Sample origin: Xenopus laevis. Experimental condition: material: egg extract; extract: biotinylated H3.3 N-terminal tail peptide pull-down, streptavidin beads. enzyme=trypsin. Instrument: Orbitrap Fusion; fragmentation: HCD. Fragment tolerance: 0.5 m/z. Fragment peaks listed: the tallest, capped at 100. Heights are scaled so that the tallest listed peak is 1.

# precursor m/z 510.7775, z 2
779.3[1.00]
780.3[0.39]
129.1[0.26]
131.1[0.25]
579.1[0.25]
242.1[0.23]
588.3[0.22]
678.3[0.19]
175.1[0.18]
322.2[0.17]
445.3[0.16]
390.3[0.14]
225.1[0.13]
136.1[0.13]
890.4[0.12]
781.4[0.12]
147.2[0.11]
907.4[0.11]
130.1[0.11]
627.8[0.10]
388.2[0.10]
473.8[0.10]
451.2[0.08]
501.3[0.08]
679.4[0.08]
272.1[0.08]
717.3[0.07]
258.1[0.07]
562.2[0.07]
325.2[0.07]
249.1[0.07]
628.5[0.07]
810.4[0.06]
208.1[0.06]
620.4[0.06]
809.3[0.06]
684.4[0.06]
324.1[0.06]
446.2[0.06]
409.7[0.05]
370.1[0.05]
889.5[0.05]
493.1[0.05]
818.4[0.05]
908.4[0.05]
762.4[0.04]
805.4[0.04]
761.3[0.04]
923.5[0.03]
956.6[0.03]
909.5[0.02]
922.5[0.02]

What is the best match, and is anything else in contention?
IQTVQEFR (confident)

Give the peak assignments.
175.1: y1 | 225.1: b2-17 | 242.1: b2 | 322.2: y2 | 325.2: b3-18 | 390.3: y6^2+ | 445.3: y7-18^2+ | 451.2: y3 | 562.2: y4-17 | 579.1: y4 | 678.3: y5 | 679.4: y5 M+1 | 761.3: y6-18 | 762.4: y6-17 | 779.3: y6 | 780.3: y6 M+1 | 818.4: a7 | 889.5: y7-18 | 890.4: y7-17 | 907.4: y7 | 908.4: y7 M+1

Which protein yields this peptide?
Adenylyl cyclase-associated protein (cap1.S, Q8UVR6), residues 106 to 113 (not unique: other genes encoding it, 1).

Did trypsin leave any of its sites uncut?
No.

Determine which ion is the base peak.
That peak, m/z 779.3, is y6: the last 6 residues (TVQEFR), charge 1+.

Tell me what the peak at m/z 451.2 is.
The ion observed at m/z 451.2 is y3. It represents the last 3 residues (EFR), charge 1+.